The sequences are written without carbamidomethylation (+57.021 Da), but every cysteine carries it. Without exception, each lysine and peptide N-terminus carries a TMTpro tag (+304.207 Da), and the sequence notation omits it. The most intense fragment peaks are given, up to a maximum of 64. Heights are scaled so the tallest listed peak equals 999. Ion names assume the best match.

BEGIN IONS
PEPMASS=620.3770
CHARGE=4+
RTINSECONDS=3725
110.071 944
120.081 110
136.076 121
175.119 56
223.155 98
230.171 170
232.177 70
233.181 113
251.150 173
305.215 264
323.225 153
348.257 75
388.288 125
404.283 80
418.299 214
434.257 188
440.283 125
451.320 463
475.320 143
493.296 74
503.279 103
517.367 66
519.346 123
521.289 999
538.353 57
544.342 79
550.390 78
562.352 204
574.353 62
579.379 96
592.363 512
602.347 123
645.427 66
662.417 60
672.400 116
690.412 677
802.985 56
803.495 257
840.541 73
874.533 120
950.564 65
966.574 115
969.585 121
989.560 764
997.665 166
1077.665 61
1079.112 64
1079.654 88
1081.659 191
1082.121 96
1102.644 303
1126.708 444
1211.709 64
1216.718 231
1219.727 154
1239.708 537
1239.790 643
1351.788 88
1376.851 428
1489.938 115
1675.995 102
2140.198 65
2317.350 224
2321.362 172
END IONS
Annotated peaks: y_1 (451.320) | y_3 (997.665) | y_4 (1126.708) | y_5 (1239.790) | y_6 (1376.851) | y_7 (1489.938) | y_8 2+ (802.985) | y_9 (1675.995) | b_1 (418.299) | b_2 (475.320) | b_3 (562.352) | b_4 (690.412) | b_5 (803.495) | b_6 (874.533) | b_7 (989.560) | b_8 (1102.644) | b_9 (1239.708) | y_11-NH3 2+ (950.564) | b_3-H2O (544.342) | b_4-H2O (672.400) | a_4 (662.417) | a_9 (1211.709) | int(LH-CO) (223.155) | int(LH) (251.150) | imm H (110.071) | cleaved tag (305.215)
Sequence: LGSQLADLHLENKK
P(correct): 99%
Competing matches: none
Chemical formula: C92[13C]21H191N23[15N]6O31
Calculated mass: 2477.4787 Da
Error: +0.1 ppm
Explained intensity: 58%
Protein: protein-ribulosamine 3-kinase (Fn3krp, F7F739)
Residues: 629-642
Organism: Rattus norvegicus
Order taken from the database: N12-K13

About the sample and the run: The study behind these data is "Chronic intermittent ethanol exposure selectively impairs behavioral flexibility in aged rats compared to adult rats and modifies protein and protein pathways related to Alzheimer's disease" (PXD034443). In terms of species, the sample is from Rattus norvegicus. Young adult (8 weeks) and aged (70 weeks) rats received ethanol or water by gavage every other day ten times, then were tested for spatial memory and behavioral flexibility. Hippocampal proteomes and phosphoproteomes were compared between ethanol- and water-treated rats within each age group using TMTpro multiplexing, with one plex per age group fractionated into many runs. Sample details: material: hippocampus; time: aged (70 weeks old at start); tmt mix: ethanol gavage and water gavage rats; fraction: 13. Digestion protease: trypsin. MS/MS acquired on Q Exactive HF.